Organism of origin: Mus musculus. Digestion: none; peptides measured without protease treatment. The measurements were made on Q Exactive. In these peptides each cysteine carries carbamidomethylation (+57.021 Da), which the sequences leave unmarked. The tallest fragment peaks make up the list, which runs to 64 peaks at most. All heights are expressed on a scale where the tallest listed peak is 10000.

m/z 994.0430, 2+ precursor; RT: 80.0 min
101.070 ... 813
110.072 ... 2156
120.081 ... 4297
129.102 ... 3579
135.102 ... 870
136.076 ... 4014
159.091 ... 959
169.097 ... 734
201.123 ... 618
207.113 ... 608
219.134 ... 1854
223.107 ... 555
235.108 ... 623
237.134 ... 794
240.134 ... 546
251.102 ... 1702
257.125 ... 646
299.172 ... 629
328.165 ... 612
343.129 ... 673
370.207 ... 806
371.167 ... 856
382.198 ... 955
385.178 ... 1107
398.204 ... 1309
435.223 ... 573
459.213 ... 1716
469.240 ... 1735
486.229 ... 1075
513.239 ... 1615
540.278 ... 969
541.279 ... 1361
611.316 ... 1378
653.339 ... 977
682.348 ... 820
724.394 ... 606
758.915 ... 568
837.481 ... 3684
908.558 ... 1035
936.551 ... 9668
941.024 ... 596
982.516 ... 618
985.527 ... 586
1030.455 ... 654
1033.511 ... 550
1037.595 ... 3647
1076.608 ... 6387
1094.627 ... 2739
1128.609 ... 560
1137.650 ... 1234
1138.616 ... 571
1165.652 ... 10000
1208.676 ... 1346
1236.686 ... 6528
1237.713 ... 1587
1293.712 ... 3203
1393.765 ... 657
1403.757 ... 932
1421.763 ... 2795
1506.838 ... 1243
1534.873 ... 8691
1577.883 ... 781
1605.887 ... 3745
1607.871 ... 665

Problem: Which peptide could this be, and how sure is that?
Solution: [Acetyl]-SEPIRVLVTGAAGQIAYSL
Assignment confidence: 99%

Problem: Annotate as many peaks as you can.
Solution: immonium Q = 101.07; immonium Y = 136.08; y2-H2O = 201.12; int. AY-CO = 207.11; y2 = 219.13; int. YS-CO = 223.11; int. AY = 235.11; int. YS = 251.10; int. AGQ = 257.13; int. GQI = 299.17; int. AGQI = 370.21; y3 = 382.20; y4-H2O = 435.22; b6 = 724.39; b15-H2O 2+ = 758.92; b7 = 837.48; a8 = 908.56; b8 = 936.55; p-NH3 2+ = 985.53; y11-H2O = 1033.51; b9 = 1037.60; b10-H2O = 1076.61; b10 = 1094.63; b11 = 1165.65; b12 = 1236.69; b13 = 1293.71; b14-H2O = 1403.76; b14 = 1421.76; b15 = 1534.87; b16 = 1605.89

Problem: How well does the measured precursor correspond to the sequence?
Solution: Calculated m/z: 994.0466; error: -3.6 ppm.

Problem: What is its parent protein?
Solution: Malate dehydrogenase, cytoplasmic (Mdh1, P14152), residues 2 to 20.

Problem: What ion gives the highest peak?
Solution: At m/z 1165.652: b11, corresponding to the first 11 residues (SEPIRVLVTGA), charge 1+.